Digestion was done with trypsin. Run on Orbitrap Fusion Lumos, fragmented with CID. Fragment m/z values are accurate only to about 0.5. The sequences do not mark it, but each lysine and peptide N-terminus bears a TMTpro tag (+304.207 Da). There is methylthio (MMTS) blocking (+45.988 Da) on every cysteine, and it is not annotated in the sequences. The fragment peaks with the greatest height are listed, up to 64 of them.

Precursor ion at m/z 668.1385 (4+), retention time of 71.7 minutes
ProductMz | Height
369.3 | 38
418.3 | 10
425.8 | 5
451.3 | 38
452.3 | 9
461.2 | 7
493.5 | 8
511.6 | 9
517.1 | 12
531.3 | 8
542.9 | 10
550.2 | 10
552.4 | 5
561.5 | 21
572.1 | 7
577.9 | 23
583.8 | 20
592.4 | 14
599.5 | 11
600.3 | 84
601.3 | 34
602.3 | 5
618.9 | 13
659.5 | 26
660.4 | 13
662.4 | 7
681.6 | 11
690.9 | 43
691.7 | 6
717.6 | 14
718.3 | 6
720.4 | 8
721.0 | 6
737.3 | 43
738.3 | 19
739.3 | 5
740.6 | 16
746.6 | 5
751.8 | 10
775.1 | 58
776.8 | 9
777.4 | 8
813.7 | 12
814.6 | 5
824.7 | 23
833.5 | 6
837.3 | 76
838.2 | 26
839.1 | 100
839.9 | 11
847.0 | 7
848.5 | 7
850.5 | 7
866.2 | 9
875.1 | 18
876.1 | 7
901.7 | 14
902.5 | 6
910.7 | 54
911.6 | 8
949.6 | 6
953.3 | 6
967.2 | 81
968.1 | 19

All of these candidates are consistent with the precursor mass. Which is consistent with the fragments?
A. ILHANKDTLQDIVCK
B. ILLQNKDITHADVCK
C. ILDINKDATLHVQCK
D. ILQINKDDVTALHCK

Option D, ILQINKDDVTALHCK. Number of matched b and y ions: 8 for A, 14 for B, 9 for C and 23 for D.

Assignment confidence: very high
Fragment matches: 369.3 = y3^2+; 418.3 = b1; 425.8 = y4^2+; 451.3 = y1; 452.3 = y1 isotope; 531.3 = b2; 561.5 = y7^2+; 600.3 = y2; 601.3 = y2 isotope; 618.9 = y8^2+; 659.5 = b3; 660.4 = b3 isotope; 690.9 = b13^3+; 717.6 = b7^2+; 720.4 = y3-NH3; 737.3 = y3; 738.3 = y3 isotope; 740.6 = b14^3+; 751.8 = y14^3+; 775.1 = b8^2+; 824.7 = b9^2+; 833.5 = y4-NH3; 850.5 = y4; 866.2 = b10-H2O^2+; 875.1 = b10^2+; 901.7 = b11-H2O^2+; 910.7 = b11^2+; 949.6 = y11^2+; 967.2 = b12^2+